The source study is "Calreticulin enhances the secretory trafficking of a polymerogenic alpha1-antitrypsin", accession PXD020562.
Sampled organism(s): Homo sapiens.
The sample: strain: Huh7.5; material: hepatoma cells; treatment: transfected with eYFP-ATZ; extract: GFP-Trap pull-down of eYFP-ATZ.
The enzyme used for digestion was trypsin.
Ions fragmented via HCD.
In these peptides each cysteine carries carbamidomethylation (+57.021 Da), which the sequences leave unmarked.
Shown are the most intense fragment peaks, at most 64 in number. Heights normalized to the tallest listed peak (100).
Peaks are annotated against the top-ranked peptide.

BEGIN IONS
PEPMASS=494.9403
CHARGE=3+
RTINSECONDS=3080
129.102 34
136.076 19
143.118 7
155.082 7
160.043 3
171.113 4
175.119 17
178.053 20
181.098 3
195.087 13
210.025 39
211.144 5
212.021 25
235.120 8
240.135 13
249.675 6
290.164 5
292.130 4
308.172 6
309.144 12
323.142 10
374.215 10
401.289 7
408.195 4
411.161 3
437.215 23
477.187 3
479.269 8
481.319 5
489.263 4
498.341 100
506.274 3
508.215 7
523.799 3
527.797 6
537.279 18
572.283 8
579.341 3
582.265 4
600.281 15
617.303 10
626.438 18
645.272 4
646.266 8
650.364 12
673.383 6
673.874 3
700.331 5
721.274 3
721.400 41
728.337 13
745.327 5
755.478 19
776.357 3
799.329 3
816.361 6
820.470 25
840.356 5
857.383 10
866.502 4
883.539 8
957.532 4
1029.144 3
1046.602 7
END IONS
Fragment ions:
  175.119 y1 +R
  401.289 y3 +LL
  498.341 y4 +P
  249.675 y4^2+
  626.438 y5 +K
  755.478 y6 +E
  883.539 y7 +Q
  1046.602 y8 +Y
  523.799 y8^2+
  673.383 y11^2+ +GIE
  195.087 b2 +HG
  308.172 b3 +I
  437.215 b4 +E
  600.281 b5 +Y
  728.337 b6 +Q
  857.383 b7 +E
  481.319 y4-NH3
  866.502 y7-NH3
  290.164 b3-H2O
  582.265 b5-H2O
  840.356 b7-NH3
  572.283 a5
  489.263 p-NH3^3+
  143.118 int. GI-CO
  171.113 int. GI
  211.144 int. PL
  292.130 int. YQ
  136.076 imm. Y
Candidate sequences:
1) HGIEYQEKPLLR | 0.99
Mods: none | Formula: C67H107N19O19 | Calculated mass: 1481.7991 Da | Cleavages seen: 10 of 11 | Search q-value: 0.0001